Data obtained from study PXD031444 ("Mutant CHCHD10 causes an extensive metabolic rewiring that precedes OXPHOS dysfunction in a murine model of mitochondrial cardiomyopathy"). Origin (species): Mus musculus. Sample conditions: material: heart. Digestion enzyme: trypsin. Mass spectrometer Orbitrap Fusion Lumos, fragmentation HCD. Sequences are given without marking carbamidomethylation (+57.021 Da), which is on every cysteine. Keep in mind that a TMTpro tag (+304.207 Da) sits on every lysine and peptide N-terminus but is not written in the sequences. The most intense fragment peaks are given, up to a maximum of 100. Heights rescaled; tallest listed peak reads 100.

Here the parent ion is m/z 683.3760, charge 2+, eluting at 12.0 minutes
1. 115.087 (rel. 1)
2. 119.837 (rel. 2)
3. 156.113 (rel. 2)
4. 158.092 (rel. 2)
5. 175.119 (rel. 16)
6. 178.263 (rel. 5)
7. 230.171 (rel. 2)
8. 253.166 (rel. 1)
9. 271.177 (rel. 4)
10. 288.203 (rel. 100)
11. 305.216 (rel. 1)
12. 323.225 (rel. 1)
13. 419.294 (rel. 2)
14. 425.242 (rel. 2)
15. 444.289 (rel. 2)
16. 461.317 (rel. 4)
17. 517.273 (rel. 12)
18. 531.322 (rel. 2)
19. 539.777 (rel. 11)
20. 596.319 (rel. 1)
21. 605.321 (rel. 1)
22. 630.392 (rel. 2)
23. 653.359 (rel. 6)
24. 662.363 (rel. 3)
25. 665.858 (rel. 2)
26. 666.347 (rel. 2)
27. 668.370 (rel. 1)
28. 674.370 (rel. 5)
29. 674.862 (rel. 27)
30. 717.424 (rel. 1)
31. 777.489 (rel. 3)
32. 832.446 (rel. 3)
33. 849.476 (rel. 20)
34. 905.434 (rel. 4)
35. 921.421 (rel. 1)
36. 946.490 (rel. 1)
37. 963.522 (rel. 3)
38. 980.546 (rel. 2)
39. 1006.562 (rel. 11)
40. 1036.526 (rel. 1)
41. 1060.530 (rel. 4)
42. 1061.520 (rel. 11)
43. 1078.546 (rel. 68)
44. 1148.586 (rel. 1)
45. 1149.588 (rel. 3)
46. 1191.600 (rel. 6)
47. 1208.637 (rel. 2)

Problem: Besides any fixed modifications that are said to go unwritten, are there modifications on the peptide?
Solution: The answer is no.

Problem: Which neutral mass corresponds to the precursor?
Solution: Result 1364.737 Da; calc: (m/z − 1.00728) × 2.

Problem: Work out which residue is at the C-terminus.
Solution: Arginine, R.

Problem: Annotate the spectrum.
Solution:
m/z 175.119: y(1) +R
m/z 288.203: y(2) +I
m/z 517.273: y(4) +ND
m/z 905.434: y(8)
m/z 461.317: b(1) +R
m/z 849.476: b(5)
m/z 425.242: b(5)^2
m/z 963.522: b(6) +N
m/z 1078.546: b(7) +D
m/z 539.777: b(7)^2
m/z 596.319: b(8)^2 +I
m/z 158.092: y(1)-NH3
m/z 271.177: y(2)-NH3
m/z 531.322: b(2)-NH3
m/z 630.392: b(3)-NH3
m/z 717.424: b(4)-NH3
m/z 832.446: b(5)-NH3
m/z 946.490: b(6)-NH3
m/z 1060.530: b(7)-H2O
m/z 1061.520: b(7)-NH3
m/z 674.370: parent-H2O^2
m/z 674.862: parent-NH3^2
m/z 305.216: cleaved tag

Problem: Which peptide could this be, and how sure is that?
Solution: RSVSDNDIR
Conf.: very strong, 99%

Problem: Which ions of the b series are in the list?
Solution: b1, b5, b6, b7 and b8.